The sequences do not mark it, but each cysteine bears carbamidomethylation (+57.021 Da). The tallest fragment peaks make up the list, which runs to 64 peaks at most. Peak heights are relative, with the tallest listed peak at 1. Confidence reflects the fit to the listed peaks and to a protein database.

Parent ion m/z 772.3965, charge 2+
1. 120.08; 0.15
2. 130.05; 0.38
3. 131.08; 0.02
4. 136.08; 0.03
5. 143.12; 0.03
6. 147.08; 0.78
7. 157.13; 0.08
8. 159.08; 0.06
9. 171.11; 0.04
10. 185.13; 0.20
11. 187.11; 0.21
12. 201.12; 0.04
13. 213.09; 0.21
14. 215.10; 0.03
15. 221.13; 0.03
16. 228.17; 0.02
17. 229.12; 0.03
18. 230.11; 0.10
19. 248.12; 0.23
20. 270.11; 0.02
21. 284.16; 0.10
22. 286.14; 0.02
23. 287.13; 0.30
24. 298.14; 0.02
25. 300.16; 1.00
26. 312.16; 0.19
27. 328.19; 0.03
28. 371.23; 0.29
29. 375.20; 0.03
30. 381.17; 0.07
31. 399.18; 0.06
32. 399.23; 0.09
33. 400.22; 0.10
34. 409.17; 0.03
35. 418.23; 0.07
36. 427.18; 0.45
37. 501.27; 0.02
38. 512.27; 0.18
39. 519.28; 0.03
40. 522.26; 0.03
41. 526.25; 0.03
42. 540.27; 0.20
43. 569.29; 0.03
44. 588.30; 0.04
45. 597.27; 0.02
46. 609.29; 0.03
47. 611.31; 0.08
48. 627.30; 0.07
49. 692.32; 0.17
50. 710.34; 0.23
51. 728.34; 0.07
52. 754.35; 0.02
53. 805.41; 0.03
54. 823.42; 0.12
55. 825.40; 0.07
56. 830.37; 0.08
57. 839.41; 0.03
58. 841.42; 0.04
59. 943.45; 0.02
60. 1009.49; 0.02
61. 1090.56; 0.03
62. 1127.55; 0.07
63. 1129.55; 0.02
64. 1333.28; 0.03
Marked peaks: 147.08 (y1 +Q); 248.12 (y2 +T); 418.23 (y4 +IG); 519.28 (y5 +T); 185.13 (b2 +IA); 300.16 (b3 +D); 399.23 (b4 +V); 611.31 (b6 +PD); 825.40 (b8 +VD); 130.05 (y1-NH3); 230.11 (y2-H2O); 287.13 (y3-H2O); 400.22 (y4-H2O); 501.27 (y5-H2O); 588.30 (y6-H2O); 1127.55 (y11-H2O); 157.13 (a2); 371.23 (a4); 131.08 (int(GT-CO)); 143.12 (int(IG-CO)); 159.08 (int(GT)); 171.11 (int(IG)); 187.11 (int(DV-CO)); 201.12 (int(LS)); 213.09 (int(PD)); 215.10 (int(DV)); 229.12 (int(DL)); 286.14 (int(ADV)); 312.16 (int(DVP)); 328.19 (int(VDL)); 427.18 (int(DVPD)); 540.27 (int(PDVDL)); 627.30 (int(PDVDLS))
Putative peptide: IADVPDVDLSTIGTQ [0.99]
Modifications: none
Precursor mass error: +0.5 ppm
Explained intensity: 76%
Bonds covered: 9 of 14
Protein match: Phosphoglucomutase (BJF96_g7742, A0A2J8FEV0)
Species: Verticillium dahliae
Observed mass: 1542.778 Da
Termini: one end was not made by the enzyme
Order taken from the database: I1-A2, P5-D6, V7-D8, L9-S10, I12-G13

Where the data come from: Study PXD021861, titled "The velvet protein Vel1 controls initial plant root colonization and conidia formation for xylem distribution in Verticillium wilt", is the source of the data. The sample was obtained from Verticillium dahliae JR2. The study characterises the four velvet proteins of the plant-pathogenic fungus Verticillium dahliae (Vel1, Vel2, Vel3, Vos1) in development, secondary metabolism and tomato infection. For the proteomics part, GFP-tagged velvet proteins were affinity-purified from vegetative mycelium with GFP-Trap beads and compared with free GFP and wild-type controls to find interaction partners. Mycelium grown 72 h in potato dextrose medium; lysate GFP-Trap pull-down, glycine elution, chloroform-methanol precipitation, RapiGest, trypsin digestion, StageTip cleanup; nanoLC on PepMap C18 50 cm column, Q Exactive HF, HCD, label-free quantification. Proteins were subjected to digestion with trypsin. Spectra from Q Exactive HF. Processing: isotope clusters collapsed and converted to charge 1; other peaks left as measured.